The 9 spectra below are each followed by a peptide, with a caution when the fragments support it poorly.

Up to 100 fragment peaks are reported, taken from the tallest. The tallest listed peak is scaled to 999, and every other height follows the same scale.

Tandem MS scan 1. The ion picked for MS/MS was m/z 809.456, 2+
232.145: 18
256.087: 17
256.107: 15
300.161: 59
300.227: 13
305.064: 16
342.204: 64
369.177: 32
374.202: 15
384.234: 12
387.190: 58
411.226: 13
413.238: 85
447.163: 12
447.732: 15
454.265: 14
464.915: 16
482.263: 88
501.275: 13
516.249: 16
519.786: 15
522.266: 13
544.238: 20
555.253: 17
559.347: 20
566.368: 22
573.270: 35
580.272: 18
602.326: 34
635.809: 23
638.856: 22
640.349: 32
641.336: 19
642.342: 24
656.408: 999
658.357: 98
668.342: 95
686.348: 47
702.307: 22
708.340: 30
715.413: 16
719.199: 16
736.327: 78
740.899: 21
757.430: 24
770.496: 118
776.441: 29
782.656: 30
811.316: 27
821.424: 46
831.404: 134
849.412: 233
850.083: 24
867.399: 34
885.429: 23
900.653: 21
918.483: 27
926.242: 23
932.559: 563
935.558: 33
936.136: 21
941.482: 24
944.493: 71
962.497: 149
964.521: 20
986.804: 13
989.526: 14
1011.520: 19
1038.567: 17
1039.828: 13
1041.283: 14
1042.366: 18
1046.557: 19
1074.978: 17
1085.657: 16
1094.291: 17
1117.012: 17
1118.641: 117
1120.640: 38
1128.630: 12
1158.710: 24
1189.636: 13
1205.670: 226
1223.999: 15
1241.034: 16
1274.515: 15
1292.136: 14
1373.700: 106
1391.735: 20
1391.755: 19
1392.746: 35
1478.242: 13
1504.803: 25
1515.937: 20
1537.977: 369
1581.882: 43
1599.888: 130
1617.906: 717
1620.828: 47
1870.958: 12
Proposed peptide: LLDASWYLPK[+86.0368]LGR, 90%
Precursor neutral mass: 1616.897 Da; Residues whose order the peaks leave open: K10-L11, G12-R13
What each peak is: 232.145 (y2+), 559.347 (y4+), 656.408 (y5+), 932.559 (y7+), 1118.641 (y8+), 1205.670 (y9+), 638.856 (y10++), 1391.735 (y11+), 1504.803 (y12+), 342.204 (b3+), 413.238 (b4+), 686.348 (b6+), 849.412 (b7+), 962.497 (b8+), 1373.700 (y11-H2O+), 482.263 (b5-H2O+), 668.342 (b6-H2O+), 831.404 (b7-H2O+), 944.493 (b8-H2O+), 658.357 (a6+), 821.424 (a7+), 1617.906 (precursor+), 387.190 (int. LDAS)

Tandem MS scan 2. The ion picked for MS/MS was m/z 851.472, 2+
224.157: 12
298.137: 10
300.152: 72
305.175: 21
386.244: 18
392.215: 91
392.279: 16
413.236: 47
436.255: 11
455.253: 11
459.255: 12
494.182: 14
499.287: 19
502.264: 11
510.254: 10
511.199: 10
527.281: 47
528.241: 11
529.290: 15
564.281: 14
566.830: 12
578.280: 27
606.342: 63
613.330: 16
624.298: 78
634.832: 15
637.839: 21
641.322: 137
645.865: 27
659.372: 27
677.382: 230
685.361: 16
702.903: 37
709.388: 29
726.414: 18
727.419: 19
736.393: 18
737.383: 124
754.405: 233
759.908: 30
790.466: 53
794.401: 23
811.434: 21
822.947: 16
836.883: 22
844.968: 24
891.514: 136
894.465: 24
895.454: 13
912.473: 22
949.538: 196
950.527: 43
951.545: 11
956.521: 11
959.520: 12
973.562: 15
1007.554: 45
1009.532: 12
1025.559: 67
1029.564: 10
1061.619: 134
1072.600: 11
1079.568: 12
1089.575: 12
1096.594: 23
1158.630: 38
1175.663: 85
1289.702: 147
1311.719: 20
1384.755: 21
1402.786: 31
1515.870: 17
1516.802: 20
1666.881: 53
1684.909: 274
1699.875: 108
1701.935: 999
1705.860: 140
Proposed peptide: ADLINNLGTIAK[+86.0368]SGTK, 90%
Precursor neutral mass: 1700.929 Da; Residues whose order the peaks leave open: A1-D2, S13-K16
What each peak is: 392.215 (y4+), 606.342 (y5+), 677.382 (y6+), 790.466 (y7+), 891.514 (y8+), 1061.619 (y10+), 1175.663 (y11+), 1289.702 (y12+), 1402.786 (y13+), 1515.870 (y14+), 300.152 (b3+), 413.236 (b4+), 527.281 (b5+), 641.322 (b6+), 754.405 (b7+), 811.434 (b8+), 912.473 (b9+), 1025.559 (b10+), 1096.594 (b11+), 659.372 (y6-H2O+), 1158.630 (y11-NH3+), 510.254 (b5-NH3+), 624.298 (b6-NH3+), 736.393 (b7-H2O+), 737.383 (b7-NH3+), 794.401 (b8-NH3+), 894.465 (b9-H2O+), 895.454 (b9-NH3+), 1007.554 (b10-H2O+), 1079.568 (b11-NH3+), 499.287 (a5+), 613.330 (a6+), 726.414 (a7+), 1701.935 (precursor+)

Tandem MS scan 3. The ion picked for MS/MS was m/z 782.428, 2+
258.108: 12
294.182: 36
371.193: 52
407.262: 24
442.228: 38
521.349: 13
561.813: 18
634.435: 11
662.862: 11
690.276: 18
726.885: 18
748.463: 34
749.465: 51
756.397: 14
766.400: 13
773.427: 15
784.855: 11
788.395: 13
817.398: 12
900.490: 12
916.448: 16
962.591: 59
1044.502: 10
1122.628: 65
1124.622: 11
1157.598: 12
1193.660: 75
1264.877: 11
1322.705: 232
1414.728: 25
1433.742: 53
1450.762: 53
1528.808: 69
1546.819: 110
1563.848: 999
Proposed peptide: LQEAC[+57.0215]K[+86.0368]DILLFK, 90%
Precursor neutral mass: 1562.841 Da; Residues whose order the peaks leave open: D7-I8, F11-K12
What each peak is: 294.182 (y2+), 407.262 (y3+), 748.463 (y6+), 962.591 (y7+), 1122.628 (y8+), 561.813 (y8++), 1193.660 (y9+), 1322.705 (y10+), 1450.762 (y11+), 371.193 (b3+), 442.228 (b4+), 1044.502 (b8+), 1157.598 (b9+), 1433.742 (y11-NH3+), 773.427 (precursor-H2O++), 1563.848 (precursor+)

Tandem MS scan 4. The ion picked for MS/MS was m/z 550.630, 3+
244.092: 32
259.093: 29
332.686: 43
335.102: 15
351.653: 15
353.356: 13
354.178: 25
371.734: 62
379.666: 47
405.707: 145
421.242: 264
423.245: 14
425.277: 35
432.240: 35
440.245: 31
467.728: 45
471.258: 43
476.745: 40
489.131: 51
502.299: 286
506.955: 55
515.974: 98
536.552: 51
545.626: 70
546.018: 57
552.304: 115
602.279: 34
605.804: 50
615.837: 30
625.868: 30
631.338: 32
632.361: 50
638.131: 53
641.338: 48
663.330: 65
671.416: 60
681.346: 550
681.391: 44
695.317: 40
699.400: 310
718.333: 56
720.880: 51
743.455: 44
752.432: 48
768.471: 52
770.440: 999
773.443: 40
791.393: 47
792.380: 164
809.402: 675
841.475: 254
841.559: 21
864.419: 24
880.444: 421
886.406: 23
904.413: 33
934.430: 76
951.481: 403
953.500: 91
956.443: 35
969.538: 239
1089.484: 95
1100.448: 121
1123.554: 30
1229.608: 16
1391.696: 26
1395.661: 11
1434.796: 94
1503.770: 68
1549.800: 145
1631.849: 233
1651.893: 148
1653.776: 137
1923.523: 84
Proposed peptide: KENLK[+86.0368]AAQEEYIK, 90%
Precursor neutral mass: 1648.868 Da; Residues whose order the peaks leave open: K1-K5, E10-I12
What each peak is: 552.304 (y4+), 681.346 (y5+), 809.402 (y6+), 880.444 (y7+), 951.481 (y8+), 699.400 (b5+), 770.440 (b6+), 841.475 (b7+), 421.242 (b7++), 969.538 (b8+), 1503.770 (b12+), 663.330 (y5-H2O+), 791.393 (y6-H2O+), 792.380 (y6-NH3+), 467.728 (y8-NH3++), 631.338 (y10-NH3++), 354.178 (b3-H2O+), 681.391 (b5-H2O+), 752.432 (b6-H2O+), 605.804 (b10-NH3++), 244.092 (int. EN), 259.093 (int. EE)

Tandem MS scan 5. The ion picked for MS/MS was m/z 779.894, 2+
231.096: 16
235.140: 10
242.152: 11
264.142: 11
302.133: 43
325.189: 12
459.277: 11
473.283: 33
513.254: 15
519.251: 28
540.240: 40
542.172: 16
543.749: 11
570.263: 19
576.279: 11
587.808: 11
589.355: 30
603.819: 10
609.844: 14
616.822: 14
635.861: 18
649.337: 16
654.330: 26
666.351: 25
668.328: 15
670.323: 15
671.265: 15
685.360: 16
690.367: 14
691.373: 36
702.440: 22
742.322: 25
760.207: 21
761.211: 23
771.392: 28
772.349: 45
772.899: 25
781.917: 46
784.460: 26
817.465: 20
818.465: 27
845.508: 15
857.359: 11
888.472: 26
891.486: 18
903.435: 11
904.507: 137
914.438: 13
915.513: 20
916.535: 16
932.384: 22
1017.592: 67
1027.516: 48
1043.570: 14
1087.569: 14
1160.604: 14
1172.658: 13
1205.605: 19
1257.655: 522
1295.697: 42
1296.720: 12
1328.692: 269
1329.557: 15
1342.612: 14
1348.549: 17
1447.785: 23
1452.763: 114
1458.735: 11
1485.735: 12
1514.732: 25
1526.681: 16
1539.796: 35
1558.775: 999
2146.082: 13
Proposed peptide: TEAPEDVDLDLK[+86.0368]K, 60% or TEAPEDVDLDLKK[+86.0368], 25%
Precursor neutral mass: 1557.773 Da
What each peak is (best match): 589.355 (y4+), 702.440 (y5+), 817.465 (y6+), 916.535 (y7+), 1160.604 (y9+), 1257.655 (y10+), 1328.692 (y11+), 231.096 (b2+), 302.133 (b3+), 742.322 (b7+), 857.359 (b8+), 1558.775 (precursor+)

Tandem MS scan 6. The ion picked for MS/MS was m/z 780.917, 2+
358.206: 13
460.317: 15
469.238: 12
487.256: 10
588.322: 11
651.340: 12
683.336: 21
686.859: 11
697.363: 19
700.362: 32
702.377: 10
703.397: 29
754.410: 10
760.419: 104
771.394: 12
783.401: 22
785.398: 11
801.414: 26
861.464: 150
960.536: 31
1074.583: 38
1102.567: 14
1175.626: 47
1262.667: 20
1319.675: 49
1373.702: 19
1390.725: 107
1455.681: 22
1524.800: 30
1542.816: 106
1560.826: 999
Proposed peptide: GIAGSTNVTGDQVK[+86.0368]K, 90%
Precursor neutral mass: 1559.819 Da; Specificity: one end was not made by the enzyme; Residues whose order the peaks leave open: G1-I2, D11-Q12, V13-K15
What each peak is: 460.317 (y3+), 703.397 (y5+), 760.419 (y6+), 861.464 (y7+), 960.536 (y8+), 1074.583 (y9+), 1175.626 (y10+), 588.322 (y10++), 1262.667 (y11+), 1319.675 (y12+), 1390.725 (y13+), 487.256 (b6+), 700.362 (b8+), 801.414 (b9+), 651.340 (y12-H2O++), 1373.702 (y13-NH3+), 686.859 (y13-H2O++), 469.238 (b6-H2O+), 683.336 (b8-NH3+), 783.401 (b9-H2O+), 1560.826 (precursor+)

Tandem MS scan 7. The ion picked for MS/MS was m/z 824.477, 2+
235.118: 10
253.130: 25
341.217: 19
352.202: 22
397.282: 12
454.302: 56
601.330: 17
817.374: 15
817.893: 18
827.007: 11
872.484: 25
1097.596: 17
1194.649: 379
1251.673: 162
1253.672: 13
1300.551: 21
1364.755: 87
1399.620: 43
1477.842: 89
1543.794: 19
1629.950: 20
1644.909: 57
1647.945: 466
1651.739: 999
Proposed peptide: AVLLGPPGAGK[+86.0368]GTQAPK, 40% or none of these, 60%
Precursor neutral mass: 1646.939 Da
What each peak is: 601.330 (y6+), 872.484 (y8+), 1097.596 (y11+), 1194.649 (y12+), 1251.673 (y13+), 1364.755 (y14+), 1477.842 (y15+), 397.282 (b4+), 454.302 (b5+), 1647.945 (precursor+)

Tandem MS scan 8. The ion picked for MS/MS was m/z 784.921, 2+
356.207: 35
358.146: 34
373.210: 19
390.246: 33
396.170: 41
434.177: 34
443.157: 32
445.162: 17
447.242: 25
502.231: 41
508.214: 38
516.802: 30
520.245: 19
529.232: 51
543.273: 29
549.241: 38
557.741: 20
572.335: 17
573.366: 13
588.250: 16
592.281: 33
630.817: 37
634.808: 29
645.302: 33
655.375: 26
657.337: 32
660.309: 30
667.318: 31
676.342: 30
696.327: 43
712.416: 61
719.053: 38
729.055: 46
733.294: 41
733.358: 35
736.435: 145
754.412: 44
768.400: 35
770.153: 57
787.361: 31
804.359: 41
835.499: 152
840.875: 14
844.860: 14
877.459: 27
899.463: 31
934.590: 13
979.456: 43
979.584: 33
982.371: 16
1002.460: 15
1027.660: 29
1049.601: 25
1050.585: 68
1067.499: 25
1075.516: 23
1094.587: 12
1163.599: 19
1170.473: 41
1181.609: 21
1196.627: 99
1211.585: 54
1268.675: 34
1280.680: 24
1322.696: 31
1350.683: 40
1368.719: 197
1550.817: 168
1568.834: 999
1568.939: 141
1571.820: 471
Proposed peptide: TVTAM[+15.9949]DVVYALK[+86.0368]R, 90%
Precursor neutral mass: 1567.827 Da; Residues whose order the peaks leave open: T1-V2, T3-A4, L11-R13
What each peak is: 573.366 (y4+), 736.435 (y5+), 835.499 (y6+), 934.590 (y7+), 1049.601 (y8+), 1196.627 (y9+), 1368.719 (y11+), 373.210 (b4+), 520.245 (b5+), 1067.499 (b10+), 1350.683 (y11-H2O+), 676.342 (y11-NH3++), 502.231 (b5-H2O+), 1568.834 (precursor+)

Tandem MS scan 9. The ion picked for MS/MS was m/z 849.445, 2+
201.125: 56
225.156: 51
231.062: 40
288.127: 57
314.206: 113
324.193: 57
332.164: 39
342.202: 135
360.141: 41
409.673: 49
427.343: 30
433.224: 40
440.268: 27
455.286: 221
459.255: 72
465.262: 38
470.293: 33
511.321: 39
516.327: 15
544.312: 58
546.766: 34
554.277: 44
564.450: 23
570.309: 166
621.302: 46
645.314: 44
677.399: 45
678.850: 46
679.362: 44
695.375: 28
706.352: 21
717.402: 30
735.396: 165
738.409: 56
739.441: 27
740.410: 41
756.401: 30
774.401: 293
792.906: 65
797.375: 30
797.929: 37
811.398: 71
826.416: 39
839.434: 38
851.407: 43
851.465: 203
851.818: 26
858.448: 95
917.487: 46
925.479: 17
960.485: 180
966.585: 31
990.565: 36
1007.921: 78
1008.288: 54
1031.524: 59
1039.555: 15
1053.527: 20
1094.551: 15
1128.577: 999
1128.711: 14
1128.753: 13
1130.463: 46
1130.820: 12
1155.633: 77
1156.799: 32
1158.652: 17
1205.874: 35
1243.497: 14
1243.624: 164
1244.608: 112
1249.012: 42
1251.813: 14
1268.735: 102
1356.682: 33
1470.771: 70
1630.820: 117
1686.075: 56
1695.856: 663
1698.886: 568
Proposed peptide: DLLLDPAWEK[+86.0368]QQR, 75% or none of these, 25%
Precursor neutral mass: 1696.875 Da
What each peak is: 774.401 (y5+), 960.485 (y6+), 1031.524 (y7+), 1128.577 (y8+), 1243.624 (y9+), 1356.682 (y10+), 678.850 (y10++), 735.396 (y11++), 342.202 (b3+), 455.286 (b4+), 570.309 (b5+), 738.409 (b7+), 1053.527 (b9+), 756.401 (y5-H2O+), 324.193 (b3-H2O+), 201.125 (a2+), 314.206 (a3+)

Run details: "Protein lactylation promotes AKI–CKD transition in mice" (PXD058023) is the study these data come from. This sample is of Mus musculus origin. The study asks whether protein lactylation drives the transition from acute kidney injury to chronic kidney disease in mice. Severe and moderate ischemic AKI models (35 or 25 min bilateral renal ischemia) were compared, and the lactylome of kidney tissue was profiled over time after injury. For digestion, trypsin was used. MS instrument: timsTOF Pro. Processing: isotope clusters collapsed and converted to charge 1; other peaks left as measured.